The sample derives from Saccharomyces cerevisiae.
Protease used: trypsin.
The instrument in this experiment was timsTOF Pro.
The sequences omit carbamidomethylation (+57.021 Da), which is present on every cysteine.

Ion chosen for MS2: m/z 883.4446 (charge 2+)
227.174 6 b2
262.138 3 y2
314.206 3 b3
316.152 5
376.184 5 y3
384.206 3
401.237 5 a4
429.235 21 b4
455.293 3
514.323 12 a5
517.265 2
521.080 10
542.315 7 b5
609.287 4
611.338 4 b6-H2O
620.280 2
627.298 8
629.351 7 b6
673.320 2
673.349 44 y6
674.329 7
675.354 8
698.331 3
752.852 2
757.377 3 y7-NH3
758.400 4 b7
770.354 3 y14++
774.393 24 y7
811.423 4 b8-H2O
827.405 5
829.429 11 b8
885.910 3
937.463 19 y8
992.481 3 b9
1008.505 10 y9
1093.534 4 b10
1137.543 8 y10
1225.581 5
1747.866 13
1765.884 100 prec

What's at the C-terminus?
Lysine, written K.

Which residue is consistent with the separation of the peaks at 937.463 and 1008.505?
Here the gap is 71.042, a match for alanine (A) with its residue mass of 71.037.

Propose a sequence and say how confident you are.
ILSDLSEAYTPSLNDK
Reliability: 0.99

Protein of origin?
Glucosidase 2 subunit beta (GTB1, Q04924), residues 268 to 283.

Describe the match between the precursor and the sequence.
Calculated m/z 883.4464 implies an error of -2.0 ppm.

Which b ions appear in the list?
b2, b3, b4, b5, b6, b7, b8, b9 and b10.